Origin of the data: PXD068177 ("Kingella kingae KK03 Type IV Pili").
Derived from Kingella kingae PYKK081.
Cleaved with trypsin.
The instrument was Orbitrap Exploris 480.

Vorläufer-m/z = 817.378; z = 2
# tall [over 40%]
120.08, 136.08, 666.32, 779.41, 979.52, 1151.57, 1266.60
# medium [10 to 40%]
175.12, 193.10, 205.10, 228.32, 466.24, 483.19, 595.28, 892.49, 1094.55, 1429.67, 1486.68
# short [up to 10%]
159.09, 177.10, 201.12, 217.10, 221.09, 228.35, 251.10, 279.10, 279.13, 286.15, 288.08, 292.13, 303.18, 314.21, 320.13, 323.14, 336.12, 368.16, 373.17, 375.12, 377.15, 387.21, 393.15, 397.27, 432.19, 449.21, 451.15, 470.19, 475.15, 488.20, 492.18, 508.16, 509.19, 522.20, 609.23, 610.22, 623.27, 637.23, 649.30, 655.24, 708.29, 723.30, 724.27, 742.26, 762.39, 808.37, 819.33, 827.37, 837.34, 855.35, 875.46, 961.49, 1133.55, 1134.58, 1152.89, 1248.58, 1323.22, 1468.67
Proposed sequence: FGYDGDSLLAEYQR
Reliability: 99%
PTMs: none | Calculated monoisotopic mass: 1632.7420 Da | Matched intensity: 90% | Bond coverage: 13 of 13 | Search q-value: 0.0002 | Measured neutral mass: 1632.741 Da
Ions assigned: 120.08 is imm(F) | 136.08 is imm(Y) | 175.12 is y1 | 177.10 is a2 | 193.10 is internal GY-CO | 201.12 is internal SL | 205.10 is b2 | 221.09 is internal GY | 251.10 is internal YD-CO | 279.10 is internal YD | 286.15 is y2-NH3 | 288.08 is internal DGD | 292.13 is internal YQ | 303.18 is y2 | 314.21 is internal SLL | 336.12 is internal GYD | 368.16 is b3 | 373.17 is internal GDSL | 375.12 is internal DGDS | 449.21 is y3-NH3 | 451.15 is internal YDGD | 466.24 is y3 | 483.19 is b4 | 522.20 is b5-H2O | 595.28 is y4 | 637.23 is b6-H2O | 655.24 is b6 | 666.32 is y5 | 779.41 is y6 | 808.37 is parent-H2O²⁺ | 837.34 is b8-H2O | 855.35 is b8 | 875.46 is y7-NH3 | 892.49 is y7 | 979.52 is y8 | 1094.55 is y9 | 1133.55 is y10-H2O | 1151.57 is y10 | 1248.58 is y11-H2O | 1266.60 is y11 | 1429.67 is y12 | 1468.67 is y13-H2O | 1486.68 is y13